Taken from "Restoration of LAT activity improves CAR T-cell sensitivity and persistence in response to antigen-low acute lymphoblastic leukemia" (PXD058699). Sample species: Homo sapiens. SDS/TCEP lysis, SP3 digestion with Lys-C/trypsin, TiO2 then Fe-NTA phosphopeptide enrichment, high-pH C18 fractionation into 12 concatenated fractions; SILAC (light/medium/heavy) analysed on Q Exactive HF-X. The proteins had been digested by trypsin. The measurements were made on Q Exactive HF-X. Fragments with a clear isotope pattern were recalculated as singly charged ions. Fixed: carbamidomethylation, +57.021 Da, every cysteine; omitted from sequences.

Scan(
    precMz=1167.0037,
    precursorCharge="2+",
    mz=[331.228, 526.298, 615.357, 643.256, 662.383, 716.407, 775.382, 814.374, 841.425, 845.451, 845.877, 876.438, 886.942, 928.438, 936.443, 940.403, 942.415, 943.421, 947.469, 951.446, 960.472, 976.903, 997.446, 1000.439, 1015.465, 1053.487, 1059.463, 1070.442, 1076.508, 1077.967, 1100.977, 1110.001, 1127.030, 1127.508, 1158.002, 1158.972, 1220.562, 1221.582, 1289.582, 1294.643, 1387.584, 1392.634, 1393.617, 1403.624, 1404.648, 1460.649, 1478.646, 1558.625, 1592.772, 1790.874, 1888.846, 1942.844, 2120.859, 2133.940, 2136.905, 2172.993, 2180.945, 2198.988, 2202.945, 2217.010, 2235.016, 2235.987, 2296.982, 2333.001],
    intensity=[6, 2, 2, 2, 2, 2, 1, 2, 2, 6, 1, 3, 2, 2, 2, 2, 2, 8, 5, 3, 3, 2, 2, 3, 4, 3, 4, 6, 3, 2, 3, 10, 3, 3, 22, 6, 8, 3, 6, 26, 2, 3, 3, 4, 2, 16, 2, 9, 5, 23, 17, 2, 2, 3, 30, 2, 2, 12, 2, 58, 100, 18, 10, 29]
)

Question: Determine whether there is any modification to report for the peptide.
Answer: Yes, as follows: a SILAC label on K7, phosphorylation on S10 and a heavy SILAC label on R21.

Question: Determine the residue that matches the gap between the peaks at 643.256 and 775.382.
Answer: That is a gap of 132.126, so it matches lysine (K) with a SILAC label (residue mass 132.120).

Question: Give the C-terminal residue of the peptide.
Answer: Arginine, symbol R.

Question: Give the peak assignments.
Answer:
615.357 → y5
716.407 → y6
876.438 → y7
947.469 → y8
1076.508 → y9
1220.562 → y11
1387.584 → y12
1558.625 → y14
845.877 → y15^2
1888.846 → y17
643.256 → b6
775.382 → b7
1289.582 → y12-H3PO4
1403.624 → y13-H3PO4
1460.649 → y14-H3PO4
1592.772 → y15-H3PO4
1790.874 → y17-H3PO4
960.472 → y18-H3PO4^2
1000.439 → y18-H2O^2
1053.487 → y20-H3PO4^2
814.374 → b8-H2O
928.438 → b9-H2O
1015.465 → b10-H3PO4
1158.002 → p-H2O^2
2333.001 → p
331.228 → internal PTK(+4.03)

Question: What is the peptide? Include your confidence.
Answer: EGEEPTK(+4.03)GNS(+79.97)GSEACTSSFLR(+6.02)
Estimated confidence: highly likely
Other possibilities: none in contention

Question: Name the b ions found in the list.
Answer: b6 and b7.

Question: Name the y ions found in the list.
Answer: y5, y6, y7, y8, y9, y11, y12, y14, y15 and y17.